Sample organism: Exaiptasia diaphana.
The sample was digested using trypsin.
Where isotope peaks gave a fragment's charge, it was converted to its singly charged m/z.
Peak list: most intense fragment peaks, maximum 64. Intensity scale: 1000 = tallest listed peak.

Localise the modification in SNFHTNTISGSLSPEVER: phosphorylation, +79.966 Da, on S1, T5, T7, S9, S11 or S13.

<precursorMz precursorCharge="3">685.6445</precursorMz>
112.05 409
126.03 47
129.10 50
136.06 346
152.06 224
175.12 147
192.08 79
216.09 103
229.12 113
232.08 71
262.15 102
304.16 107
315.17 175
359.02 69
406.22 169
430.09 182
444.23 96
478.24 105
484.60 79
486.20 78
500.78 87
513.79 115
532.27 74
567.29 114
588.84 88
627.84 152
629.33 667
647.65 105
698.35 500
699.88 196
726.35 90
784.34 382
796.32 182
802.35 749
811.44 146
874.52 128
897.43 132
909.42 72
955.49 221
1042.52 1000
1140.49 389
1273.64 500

The peptide is SNFHTNTISGSLS[Phospho]PEVER, with the modification on S13. The signal assigned to y(6) at 796.32 and y(7) at 909.42 is compatible with S13 and not with S11. Placement on S13 fits y(6) at 796.32 and y(7) at 909.42; placement on S9 does not. The evidence from y(6) at 796.32, b(7) at 802.35 and y(10) at 1140.49 fits S13 and not T7.

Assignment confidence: 0.99
Fragment ions: [(175.12, "y(1)"), (229.12, "internal-EV"), (304.16, "y(2)"), (315.17, "y(5)²⁺"), (406.22, "y(7)-H3PO4²⁺"), (478.24, "y(9)-H3PO4²⁺"), (486.20, "b(4)"), (532.27, "y(4)"), (629.33, "y(5)"), (698.35, "y(6)-H3PO4"), (784.34, "b(7)-H2O"), (796.32, "y(6)"), (802.35, "b(7)"), (811.44, "y(7)-H3PO4"), (897.43, "b(8)-H2O"), (909.42, "y(7)"), (955.49, "y(9)-H3PO4"), (1042.52, "y(10)-H3PO4"), (1140.49, "y(10)")]